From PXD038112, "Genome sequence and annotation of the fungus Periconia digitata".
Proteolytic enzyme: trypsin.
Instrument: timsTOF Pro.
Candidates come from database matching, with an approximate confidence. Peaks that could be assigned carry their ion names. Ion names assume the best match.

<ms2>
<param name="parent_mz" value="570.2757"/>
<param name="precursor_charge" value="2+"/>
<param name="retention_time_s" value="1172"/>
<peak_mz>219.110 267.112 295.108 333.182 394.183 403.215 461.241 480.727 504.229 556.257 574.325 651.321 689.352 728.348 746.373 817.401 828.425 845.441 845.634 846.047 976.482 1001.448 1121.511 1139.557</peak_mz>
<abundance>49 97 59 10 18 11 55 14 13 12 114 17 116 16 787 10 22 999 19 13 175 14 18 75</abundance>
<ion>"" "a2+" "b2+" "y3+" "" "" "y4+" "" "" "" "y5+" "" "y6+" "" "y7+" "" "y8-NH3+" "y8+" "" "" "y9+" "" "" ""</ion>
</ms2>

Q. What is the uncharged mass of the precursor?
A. Neutral mass = 2 × (m/z − 1.00728) = 1138.537 Da.

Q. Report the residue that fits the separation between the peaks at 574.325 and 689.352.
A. The spacing comes out at 115.027. That corresponds to aspartate (D), residue mass 115.027.

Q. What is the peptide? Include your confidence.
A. YMVGDLQSAR (firm, 99%)

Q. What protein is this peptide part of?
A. ATP synthase subunit beta (PDIGIT_LOCUS4140, A0A9W4U8R2), residues 494 to 503.

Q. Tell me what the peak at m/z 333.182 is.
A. For m/z 333.182, the assignment is y3+: the last 3 residues (SAR), charge 1+.

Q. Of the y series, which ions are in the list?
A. y3, y4, y5, y6, y7, y8 and y9.